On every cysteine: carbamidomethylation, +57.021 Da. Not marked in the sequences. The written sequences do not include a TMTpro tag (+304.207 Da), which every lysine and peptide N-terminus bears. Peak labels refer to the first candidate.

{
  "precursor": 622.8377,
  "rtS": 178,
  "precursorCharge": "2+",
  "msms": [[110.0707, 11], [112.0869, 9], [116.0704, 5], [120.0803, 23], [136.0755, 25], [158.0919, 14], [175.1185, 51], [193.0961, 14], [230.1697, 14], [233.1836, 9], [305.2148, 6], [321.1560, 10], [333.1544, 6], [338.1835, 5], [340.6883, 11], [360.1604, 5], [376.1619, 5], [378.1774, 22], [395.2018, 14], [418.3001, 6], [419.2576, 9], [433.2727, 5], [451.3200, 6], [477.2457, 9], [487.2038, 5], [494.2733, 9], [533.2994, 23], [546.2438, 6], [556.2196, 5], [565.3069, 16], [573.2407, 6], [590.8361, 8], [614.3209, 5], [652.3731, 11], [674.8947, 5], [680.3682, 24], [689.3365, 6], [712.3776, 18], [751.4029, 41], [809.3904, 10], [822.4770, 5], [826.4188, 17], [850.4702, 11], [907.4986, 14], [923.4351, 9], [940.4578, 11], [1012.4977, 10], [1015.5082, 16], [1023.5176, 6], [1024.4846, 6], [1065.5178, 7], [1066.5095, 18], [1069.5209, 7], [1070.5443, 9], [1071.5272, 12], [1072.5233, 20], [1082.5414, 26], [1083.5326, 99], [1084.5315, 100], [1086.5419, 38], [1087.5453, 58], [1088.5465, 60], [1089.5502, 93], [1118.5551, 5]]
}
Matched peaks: 112.0869 = R-17 immonium; 120.0803 = F immonium; 136.0755 = Y immonium; 158.0919 = y1-17; 175.1185 = y1; 305.2148 = cleaved tag; 321.1560 = y2-17; 333.1544 = internal NFA; 338.1835 = y2; 378.1774 = y3-17; 395.2018 = y3; 419.2576 = b1; 477.2457 = y4-17; 494.2733 = y4; 533.2994 = b2; 565.3069 = y5; 614.3209 = precursor-17^2; 652.3731 = a3; 680.3682 = b3; 712.3776 = y6; 751.4029 = b4; 809.3904 = y7-17; 822.4770 = a5; 826.4188 = y7; 850.4702 = b5; 907.4986 = b6; 1070.5443 = b7
Peptide: NNFAVGYR
Chance of being right: 0.99
Not ruled out: none in contention
Monoisotopic mass: 1243.6634 Da | Explained intensity: 36% | Cleavages seen: 7 of 7 | Organism: Homo sapiens | Order taken from the database: none

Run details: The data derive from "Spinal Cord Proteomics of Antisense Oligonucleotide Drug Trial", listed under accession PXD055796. The sample was prepared from Homo sapiens. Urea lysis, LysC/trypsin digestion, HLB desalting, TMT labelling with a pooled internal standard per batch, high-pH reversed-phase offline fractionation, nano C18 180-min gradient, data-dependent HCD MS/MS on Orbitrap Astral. Sample conditions: run type: fraction series; material: spinal cord tissue; extract: high-pH reversed-phase peptide fraction; fraction: 86. Proteins were digested with trypsin. How were the spectra acquired? On Orbitrap Astral, using HCD.